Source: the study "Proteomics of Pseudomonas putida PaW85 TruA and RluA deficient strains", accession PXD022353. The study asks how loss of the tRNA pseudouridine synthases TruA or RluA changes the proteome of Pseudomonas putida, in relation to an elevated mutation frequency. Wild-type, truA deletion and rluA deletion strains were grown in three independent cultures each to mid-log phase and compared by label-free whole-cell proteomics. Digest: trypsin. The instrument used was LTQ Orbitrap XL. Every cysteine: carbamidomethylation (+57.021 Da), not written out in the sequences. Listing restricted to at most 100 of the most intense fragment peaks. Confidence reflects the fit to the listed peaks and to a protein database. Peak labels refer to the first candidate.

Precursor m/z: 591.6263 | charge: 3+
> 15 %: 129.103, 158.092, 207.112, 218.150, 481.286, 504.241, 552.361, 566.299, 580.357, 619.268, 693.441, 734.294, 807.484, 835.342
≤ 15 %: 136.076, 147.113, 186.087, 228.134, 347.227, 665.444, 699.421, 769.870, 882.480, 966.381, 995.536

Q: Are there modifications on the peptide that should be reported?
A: Nope.

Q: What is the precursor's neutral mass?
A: It comes to 1771.857 Da, via (m/z − 1.00728) × 3.

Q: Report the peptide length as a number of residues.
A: 18 residues.

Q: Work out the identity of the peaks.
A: b6 = 580.36, y9 = 835.34, b8 = 807.48, y8 = 734.29, y6 = 504.24, b7 = 693.44, y7 = 619.27, y2 = 218.15, b5 = 481.29, y1-H2O = 129.10, a6 = 552.36, y10 = 966.38, b7++ = 347.23, a7 = 665.44, y1 = 147.11, internal-LN = 228.13

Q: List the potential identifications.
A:
* ARPVGVLNMTDDGGGDAK, probability 0.99

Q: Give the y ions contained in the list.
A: y1, y2, y6, y7, y8, y9 and y10.